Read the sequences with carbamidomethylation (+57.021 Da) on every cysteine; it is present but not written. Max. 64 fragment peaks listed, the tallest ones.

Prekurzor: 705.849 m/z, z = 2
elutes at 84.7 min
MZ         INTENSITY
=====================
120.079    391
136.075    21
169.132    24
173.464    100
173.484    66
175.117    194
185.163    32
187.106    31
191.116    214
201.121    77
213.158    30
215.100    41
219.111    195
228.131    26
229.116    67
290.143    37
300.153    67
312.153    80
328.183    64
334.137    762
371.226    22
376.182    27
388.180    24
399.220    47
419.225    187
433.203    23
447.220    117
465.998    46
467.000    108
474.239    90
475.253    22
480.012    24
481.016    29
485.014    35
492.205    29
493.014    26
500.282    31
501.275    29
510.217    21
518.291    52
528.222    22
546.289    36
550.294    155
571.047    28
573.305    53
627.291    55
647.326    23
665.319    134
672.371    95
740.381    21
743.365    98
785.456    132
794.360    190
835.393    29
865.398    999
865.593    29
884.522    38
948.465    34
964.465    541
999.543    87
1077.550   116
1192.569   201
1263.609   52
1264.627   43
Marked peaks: 865.398 = y7; 334.137 = b3; 964.465 = y8; 120.079 = Imm-F; 191.116 = a2; 1192.569 = y10; 219.111 = b2; 175.117 = y1; 794.360 = y6; 419.225 = a4; 550.294 = y4; 665.319 = y5; 447.220 = b4; 1077.550 = y9; 201.121 = int(DL-CO); 229.116 = int(DL); 300.153 = int(ADL); 328.183 = int(DLV); 1263.609 = y11; 518.291 = a5; 399.220 = int(ADLV); 290.143 = y2; 546.289 = b5; 185.163 = int(LV-CO); 213.158 = int(LV); 376.182 = int(DFI); 433.203 = y7++
Candidates:
* FADLVAEDFIDR, probability 0.99
Formula: C64H95N15O21
Calculated mass: 1409.6827 Da
Bonds covered: 10 of 11
Protein's organism: Labeo rohita

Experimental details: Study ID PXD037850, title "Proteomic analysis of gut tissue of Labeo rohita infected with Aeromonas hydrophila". The sample under study is from Labeo rohita. Conditions of this sample: material: intestine tissue; treatment: vehicle (PBS injection); time: 48 hours post infection. Protease for the digest: trypsin. MS2 spectra: HCD, acquired on Orbitrap Fusion.